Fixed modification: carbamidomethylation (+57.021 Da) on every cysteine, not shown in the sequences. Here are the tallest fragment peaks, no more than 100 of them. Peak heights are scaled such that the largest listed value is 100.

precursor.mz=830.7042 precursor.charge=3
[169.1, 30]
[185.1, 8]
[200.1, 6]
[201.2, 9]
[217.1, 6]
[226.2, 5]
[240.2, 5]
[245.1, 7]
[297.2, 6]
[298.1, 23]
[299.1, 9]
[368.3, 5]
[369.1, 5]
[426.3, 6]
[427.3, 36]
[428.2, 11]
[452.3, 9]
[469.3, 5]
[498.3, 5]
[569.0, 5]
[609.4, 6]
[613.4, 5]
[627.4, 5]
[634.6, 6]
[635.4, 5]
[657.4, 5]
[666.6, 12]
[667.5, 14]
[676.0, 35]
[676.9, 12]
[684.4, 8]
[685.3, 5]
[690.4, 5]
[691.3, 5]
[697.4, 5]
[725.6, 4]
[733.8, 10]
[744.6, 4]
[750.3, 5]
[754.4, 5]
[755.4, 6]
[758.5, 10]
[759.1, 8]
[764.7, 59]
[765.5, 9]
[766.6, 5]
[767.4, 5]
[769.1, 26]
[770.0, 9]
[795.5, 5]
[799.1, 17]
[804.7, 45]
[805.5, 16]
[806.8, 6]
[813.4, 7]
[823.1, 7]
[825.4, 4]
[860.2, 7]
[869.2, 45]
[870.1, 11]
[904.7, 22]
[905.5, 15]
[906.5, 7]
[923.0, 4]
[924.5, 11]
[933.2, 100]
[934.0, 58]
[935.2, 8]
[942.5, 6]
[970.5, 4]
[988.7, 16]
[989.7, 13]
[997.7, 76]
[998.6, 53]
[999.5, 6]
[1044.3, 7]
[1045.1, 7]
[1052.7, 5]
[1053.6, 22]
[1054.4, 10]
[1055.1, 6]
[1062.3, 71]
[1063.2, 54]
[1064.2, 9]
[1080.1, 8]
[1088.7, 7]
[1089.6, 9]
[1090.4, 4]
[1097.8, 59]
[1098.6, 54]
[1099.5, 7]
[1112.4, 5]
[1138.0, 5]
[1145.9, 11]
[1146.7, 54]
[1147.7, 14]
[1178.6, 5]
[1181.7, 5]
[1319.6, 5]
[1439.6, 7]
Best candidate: AGAPAEEGAEAADNQR(+10)EEAADNQR(+10)
Chance of being right: 99%
Chemical formula: C84[13C]12H152N26[15N]8O43 | Calculated mass: 2489.0918 Da | Bond coverage: 18 of 23 | Protein's organism: Homo sapiens | Stretches of unproven order: A1-G2, A12-D13, N14-R16, A20-D21
Annotated peaks: {"y(1)+": 185.1, "b(3)+": 200.1, "b(4)+": 297.2, "b(5)+": 368.3, "y(3)+": 427.3, "y(3)+ M+1": 428.2, "y(5)+": 613.4, "y(11)++": 676.0, "y(6)+": 684.4, "b(9)+": 754.4, "y(21)+++": 764.7, "y(13)++": 769.1, "y(14)++": 804.7, "y(7)+": 813.4, "y(15)++": 869.2, "y(16)++": 904.7, "y(17)++": 933.2, "y(8)+": 942.5, "y(18)-H2O++": 988.7, "y(18)++": 997.7, "y(19)++": 1062.3, "b(22)++": 1089.6, "y(20)++": 1097.8, "y(21)++": 1145.9, "y(22)++": 1181.7}

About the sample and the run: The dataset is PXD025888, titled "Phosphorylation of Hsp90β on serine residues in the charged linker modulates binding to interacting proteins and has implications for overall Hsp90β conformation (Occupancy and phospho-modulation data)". Organism(s): Homo sapiens. For these measurements the instrument was Orbitrap Fusion. Fragment m/z values are accurate only to about 0.5.